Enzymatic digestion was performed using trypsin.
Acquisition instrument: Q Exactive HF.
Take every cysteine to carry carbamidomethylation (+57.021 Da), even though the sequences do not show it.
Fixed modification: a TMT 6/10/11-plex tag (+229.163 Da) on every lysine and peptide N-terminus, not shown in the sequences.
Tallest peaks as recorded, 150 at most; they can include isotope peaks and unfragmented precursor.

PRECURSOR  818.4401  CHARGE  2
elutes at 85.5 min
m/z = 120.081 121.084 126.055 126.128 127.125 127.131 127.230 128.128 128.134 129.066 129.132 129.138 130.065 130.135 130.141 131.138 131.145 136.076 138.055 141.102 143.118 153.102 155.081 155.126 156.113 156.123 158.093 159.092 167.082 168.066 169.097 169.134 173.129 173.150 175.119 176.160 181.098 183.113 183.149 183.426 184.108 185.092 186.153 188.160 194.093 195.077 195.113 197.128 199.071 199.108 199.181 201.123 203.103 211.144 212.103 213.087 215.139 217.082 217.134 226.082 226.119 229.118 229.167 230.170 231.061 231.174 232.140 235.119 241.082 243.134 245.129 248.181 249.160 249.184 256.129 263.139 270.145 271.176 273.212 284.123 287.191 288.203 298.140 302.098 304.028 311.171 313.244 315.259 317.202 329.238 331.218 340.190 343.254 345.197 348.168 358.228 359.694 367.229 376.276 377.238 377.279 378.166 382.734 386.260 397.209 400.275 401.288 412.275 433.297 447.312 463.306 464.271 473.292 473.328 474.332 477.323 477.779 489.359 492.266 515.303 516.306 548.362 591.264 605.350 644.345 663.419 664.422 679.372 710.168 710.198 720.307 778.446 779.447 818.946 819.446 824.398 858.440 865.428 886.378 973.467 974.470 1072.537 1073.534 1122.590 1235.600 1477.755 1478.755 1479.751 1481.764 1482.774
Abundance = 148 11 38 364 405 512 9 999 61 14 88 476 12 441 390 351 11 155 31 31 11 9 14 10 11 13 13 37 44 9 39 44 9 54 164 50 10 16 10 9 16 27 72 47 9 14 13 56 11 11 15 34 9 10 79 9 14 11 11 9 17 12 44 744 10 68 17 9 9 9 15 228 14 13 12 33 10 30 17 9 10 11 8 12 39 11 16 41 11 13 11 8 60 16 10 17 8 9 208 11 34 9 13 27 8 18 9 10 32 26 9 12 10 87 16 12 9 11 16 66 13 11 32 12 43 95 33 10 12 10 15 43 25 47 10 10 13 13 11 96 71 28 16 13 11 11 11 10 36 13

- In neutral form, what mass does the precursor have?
  1634.866 Da; that is (m/z − 1.00728) times 2.

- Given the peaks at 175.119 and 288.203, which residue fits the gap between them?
  The gap equals 113.084 and corresponds to leucine or isoleucine (L/I), which has a residue mass of 113.084.

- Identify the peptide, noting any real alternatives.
  LGDEVDDVYLIR 99%

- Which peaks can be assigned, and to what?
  [(126.128, "reporter ion"), (127.125, "reporter ion"), (127.131, "reporter ion"), (128.128, "reporter ion"), (128.134, "reporter ion"), (129.132, "reporter ion"), (129.138, "reporter ion"), (130.135, "reporter ion"), (130.141, "reporter ion"), (131.138, "reporter ion"), (131.145, "reporter ion"), (136.076, "imm. Y"), (158.093, "y1-17"), (175.119, "y1"), (230.170, "intact tag"), (231.174, "intact tag+i"), (271.176, "y2-17"), (288.203, "y2"), (302.098, "internal GDE"), (315.259, "a1"), (343.254, "b1"), (378.166, "internal DVY"), (400.275, "b2"), (401.288, "y3"), (515.303, "b3"), (516.306, "b3+i"), (644.345, "b4"), (663.419, "y5"), (664.422, "y5+i"), (778.446, "y6"), (779.447, "y6+i"), (858.440, "b6"), (973.467, "b7"), (974.470, "b7+i"), (1072.537, "b8"), (1073.534, "b8+i"), (1235.600, "b9")]